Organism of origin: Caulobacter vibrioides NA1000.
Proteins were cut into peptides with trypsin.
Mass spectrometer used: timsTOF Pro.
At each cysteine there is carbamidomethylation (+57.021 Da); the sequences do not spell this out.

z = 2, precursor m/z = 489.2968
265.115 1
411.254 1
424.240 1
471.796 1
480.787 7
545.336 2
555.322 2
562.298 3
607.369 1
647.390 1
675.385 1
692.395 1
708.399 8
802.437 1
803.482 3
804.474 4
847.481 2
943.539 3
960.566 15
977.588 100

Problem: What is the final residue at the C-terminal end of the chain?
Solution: Arginine, symbol R.

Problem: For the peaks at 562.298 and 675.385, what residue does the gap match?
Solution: They sit 113.087 apart, and that matches leucine or isoleucine (L/I) (residue mass 113.084).

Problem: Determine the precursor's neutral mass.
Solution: The expression (m/z − 1.00728) × 2 evaluates to 976.579 Da.

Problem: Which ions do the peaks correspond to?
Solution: 424.240 = y6-NH3 2+; 480.787 = prec-NH3 2+; 545.336 = y4; 562.298 = b4; 647.390 = a5; 675.385 = b5; 708.399 = y5; 803.482 = b6; 847.481 = y6-NH3; 977.588 = prec

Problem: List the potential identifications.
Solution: LRYEIKR
P(correct): 99%
Next best: none

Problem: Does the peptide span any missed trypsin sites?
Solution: Yes; the enzyme missed 2, after R2 and K6.

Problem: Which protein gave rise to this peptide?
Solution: Copper resistance protein B (CCNA_01016, A0A0H3C699), residues 259 to 265.